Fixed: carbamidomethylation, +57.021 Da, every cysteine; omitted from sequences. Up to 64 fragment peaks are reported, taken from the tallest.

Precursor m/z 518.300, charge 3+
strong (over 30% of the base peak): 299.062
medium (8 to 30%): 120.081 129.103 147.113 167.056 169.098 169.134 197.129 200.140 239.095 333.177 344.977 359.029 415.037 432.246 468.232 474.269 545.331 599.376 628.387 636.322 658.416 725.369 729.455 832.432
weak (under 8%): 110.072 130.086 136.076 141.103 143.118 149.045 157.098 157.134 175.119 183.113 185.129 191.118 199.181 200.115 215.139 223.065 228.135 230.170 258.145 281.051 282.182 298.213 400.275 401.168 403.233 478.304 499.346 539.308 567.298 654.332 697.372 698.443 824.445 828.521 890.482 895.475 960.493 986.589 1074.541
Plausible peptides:
* (carb)-RPNGVSAVALLVGEK: 0.99
PTMs: carbamylation on the N-terminus | Chemical formula: C67H117N21O21 | Calculated monoisotopic mass: 1551.8733 Da | Share of listed intensity explained: 30% | Bonds covered: 11 of 14 | From protein: Splicing factor C9orf78 (C9orf78, Q9NZ63) | Protein's organism: Homo sapiens | Observed mass: 1551.878 Da
Identified fragments: y1 (147.113), y3 (333.177), y4 (432.246), y5 (545.331), y6 (658.416), y7 (729.455), y8 (828.521), y10 (986.589), b1 (200.115), b4 (468.232), b5 (567.298), b6 (654.332), b7 (725.369), b8 (824.445), b9 (895.475), y1-H2O (129.103), y1-NH3 (130.086), y2-H2O (258.145), b6-H2O (636.322), a5 (539.308), a7 (697.372), int ALL (298.213)

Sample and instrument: Source organism: Homo sapiens. Sample conditions: strain: HEK293T; material: cells; method: Q Exactive, data-dependent MS/MS. The protein sample was treated with trypsin for digestion. Dissociation method: HCD.